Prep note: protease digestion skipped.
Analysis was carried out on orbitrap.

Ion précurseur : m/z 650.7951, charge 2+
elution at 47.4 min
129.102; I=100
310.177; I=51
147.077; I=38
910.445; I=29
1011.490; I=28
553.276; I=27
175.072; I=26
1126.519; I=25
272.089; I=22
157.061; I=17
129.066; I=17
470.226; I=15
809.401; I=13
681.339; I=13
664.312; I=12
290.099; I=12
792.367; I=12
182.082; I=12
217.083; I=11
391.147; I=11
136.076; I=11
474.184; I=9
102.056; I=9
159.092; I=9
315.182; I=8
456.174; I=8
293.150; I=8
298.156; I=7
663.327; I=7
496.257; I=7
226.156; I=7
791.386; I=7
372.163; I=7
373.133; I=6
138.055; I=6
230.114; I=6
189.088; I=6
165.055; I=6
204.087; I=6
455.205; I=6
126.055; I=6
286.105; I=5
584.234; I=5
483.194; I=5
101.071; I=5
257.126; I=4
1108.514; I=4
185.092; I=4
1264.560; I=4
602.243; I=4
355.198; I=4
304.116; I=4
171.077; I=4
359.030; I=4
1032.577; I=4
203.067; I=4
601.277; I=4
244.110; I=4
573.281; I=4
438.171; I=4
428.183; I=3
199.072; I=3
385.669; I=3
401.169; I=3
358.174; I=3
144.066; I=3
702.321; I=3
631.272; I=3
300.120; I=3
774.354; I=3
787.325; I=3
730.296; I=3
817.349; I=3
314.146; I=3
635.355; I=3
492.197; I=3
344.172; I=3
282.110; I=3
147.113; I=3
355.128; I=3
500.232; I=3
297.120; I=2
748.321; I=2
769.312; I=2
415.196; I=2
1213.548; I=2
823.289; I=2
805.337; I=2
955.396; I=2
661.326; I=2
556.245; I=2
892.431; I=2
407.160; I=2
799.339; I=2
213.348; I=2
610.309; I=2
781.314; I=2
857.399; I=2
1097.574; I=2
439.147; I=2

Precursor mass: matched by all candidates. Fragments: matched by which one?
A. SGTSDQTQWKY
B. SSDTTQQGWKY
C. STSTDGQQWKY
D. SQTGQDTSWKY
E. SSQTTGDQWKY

B fits best.

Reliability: 99%
Peak identities: {"y2": 310.18, "a2": 147.08, "y7": 910.45, "y8": 1011.49, "y4": 553.28, "b2": 175.07, "y9": 1126.52, "b3-H2O": 272.09, "b2-H2O": 157.06, "y6": 809.40, "y5": 681.34, "y5-NH3": 664.31, "b3": 290.10, "y6-NH3": 792.37, "y1": 182.08, "internal DT": 217.08, "b4": 391.15, "imm. Y": 136.08, "b5-H2O": 474.18, "imm. W": 159.09, "internal WK": 315.18, "y2-NH3": 293.15, "y3": 496.26, "b4-H2O": 373.13, "internal TQ": 230.11, "internal DT-CO": 189.09, "internal SDT-H2O": 286.11, "imm. Q": 101.07, "internal QQ": 257.13, "y9-H2O": 1108.51, "b6-H2O": 602.24, "internal SDT": 304.12, "internal SD": 203.07, "internal GW": 244.11, "internal DT-H2O": 199.07, "internal TQQ": 358.17, "b8-H2O": 787.33, "b7-H2O": 730.30, "internal QQG": 314.15, "b5": 492.20, "b7": 748.32, "internal TQQG": 415.20, "y10": 1213.55, "b8": 805.34, "y7-H2O": 892.43}